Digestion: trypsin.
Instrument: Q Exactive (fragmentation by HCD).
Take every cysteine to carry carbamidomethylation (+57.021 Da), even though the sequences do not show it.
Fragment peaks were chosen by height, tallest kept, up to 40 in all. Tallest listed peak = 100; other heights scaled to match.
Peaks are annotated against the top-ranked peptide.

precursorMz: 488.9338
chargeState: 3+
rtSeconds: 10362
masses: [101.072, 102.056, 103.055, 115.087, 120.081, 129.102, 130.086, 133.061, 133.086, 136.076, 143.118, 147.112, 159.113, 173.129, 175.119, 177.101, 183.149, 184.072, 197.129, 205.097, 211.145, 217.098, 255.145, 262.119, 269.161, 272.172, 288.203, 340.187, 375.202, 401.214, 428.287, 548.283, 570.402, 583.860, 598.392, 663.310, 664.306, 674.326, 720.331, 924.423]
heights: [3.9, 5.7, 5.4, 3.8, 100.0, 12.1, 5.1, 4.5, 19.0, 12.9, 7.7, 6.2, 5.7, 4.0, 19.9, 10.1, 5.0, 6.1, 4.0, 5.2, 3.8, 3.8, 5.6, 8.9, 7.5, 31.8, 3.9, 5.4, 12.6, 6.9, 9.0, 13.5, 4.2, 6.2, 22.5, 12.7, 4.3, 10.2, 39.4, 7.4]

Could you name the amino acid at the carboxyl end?
It is arginine (R).

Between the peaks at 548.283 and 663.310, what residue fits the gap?
Peak-to-peak difference 115.027; matches serine (S) with formylation, residue mass 115.027.

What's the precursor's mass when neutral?
Mass (neutral) 1463.780 Da, computed as (m/z − 1.00728) × 3.

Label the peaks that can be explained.
immonium E = 102.056; immonium F = 120.081; y1 = 175.119; internal GF-CO = 177.101; internal GF = 205.097; b2-NH3 = 211.145; y2-NH3 = 255.145; internal GFG = 262.119; y2 = 272.172; internal LGFG = 375.202; y3 = 401.214; b4 = 428.287; y4 = 548.283; a6 = 570.402; b6 = 598.392; y5 = 663.310; y6 = 720.331; y8 = 924.423

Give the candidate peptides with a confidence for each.
KVSILGFGS(fo)FEPR
P(correct): 90%

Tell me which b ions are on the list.
b4 and b6.